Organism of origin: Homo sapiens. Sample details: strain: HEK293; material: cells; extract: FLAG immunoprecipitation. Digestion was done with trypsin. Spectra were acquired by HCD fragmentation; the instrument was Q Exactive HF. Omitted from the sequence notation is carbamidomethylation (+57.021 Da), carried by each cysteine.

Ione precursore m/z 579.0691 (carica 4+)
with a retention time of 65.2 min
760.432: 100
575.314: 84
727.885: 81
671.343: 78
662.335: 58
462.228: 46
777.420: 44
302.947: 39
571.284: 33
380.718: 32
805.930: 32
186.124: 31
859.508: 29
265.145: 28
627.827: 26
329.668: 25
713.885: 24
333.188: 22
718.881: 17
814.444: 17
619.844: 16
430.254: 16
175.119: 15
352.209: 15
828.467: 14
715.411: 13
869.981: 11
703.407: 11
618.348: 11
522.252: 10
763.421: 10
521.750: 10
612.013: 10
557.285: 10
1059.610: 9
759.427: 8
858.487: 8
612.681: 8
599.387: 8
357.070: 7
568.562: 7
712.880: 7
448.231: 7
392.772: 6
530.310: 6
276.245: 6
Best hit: TRRDEPTGEVLSLVGKLEGTR
Confidence: 99%
Elemental formula: C97H169N31O34 | Calculated monoisotopic mass: 2312.2448 Da | Precursor error: +1.1 ppm | Explained intensity: 80% | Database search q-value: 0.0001 | Source protein: U5 small nuclear ribonucleoprotein 200 kDa helicase (SNRNP200, O75643) | Residues: 31-51 | Organism: Homo sapiens | Measured neutral mass: 2312.247 Da
Fragment ions:
760.432 y7
575.314 y5
727.885 b13 2+
671.343 b12 2+
662.335 b12-H2O 2+
462.228 y4
777.420 b14 2+
571.284 b10 2+
380.718 y7 2+
805.930 b15 2+
186.124 int. GK
859.508 y8
265.145 b4 2+
627.827 b11 2+
329.668 b5 2+
333.188 y3
718.881 b13-H2O 2+
430.254 y8 2+
175.119 y1
352.209 y6 2+
828.467 y16 2+
869.981 b16 2+
703.407 y6
522.252 b9 2+ 13C
521.750 b9 2+
1059.610 y10
530.310 y10 2+